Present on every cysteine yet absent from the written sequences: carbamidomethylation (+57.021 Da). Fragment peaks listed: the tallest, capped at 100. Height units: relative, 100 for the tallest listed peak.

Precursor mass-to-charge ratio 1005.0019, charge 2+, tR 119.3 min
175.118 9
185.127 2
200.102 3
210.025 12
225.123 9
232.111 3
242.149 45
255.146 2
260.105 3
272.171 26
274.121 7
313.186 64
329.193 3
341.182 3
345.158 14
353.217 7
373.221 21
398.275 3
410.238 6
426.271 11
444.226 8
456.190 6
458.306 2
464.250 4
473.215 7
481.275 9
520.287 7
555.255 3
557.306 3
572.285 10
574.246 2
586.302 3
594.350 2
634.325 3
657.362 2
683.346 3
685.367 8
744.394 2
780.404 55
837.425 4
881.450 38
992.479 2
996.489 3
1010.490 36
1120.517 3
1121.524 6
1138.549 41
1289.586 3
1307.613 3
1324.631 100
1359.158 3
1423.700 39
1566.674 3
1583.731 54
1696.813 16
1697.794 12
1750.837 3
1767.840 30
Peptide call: LQALCVWQETPYFTPR
ID confidence: very high
Modifications: only the fixed ones
Elemental formula: C93H137N23O25S
Theoretical neutral mass: 2007.9877 Da
Error: +0.8 ppm
Matched intensity: 87%
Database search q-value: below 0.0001
Protein: Carboxymuconolactone decarboxylase-like domain-containing protein (PA0269, Q9I6M1)
Position in protein: 69-84
Neutral mass: 2007.989 Da
Order not fixed by the main ion series: L1-Q2
Marked peaks: y1 (175.12) | y2 (272.17) | y3 (373.22) | y4 (520.29) | y5 (683.35) | y6 (780.40) | y7 (881.45) | y8 (1010.49) | y9 (1138.55) | y10 (1324.63) | y11 (1423.70) | y12 (1583.73) | y13 (1696.81) | y14 (1767.84) | b2 (242.15) | b3 (313.19) | b4 (426.27) | b5 (586.30) | b6 (685.37) | y2-NH3 (255.15) | y8-H2O (992.48) | y9-NH3 (1121.52) | y10-NH3 (1307.61) | y14-NH3 (1750.84) | b2-NH3 (225.12) | a4 (398.28) | parent-NH3 2+ (996.49) | internal AL (185.13) | internal QA (200.10) | internal CV-CO (232.11) | internal CV (260.11) | internal LC (274.12) | internal ALC (345.16) | internal ALCV (444.23) | internal QALC (473.22) | internal CVWQ (574.25)

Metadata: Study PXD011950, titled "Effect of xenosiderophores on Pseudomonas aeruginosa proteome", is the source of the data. Biological source: Pseudomonas aeruginosa PAO1. Recorded for this sample: strain: PAO1; material: cell lysate; medium: iron-starvation medium. Digestion enzyme: trypsin. Instrument for these spectra: Q Exactive.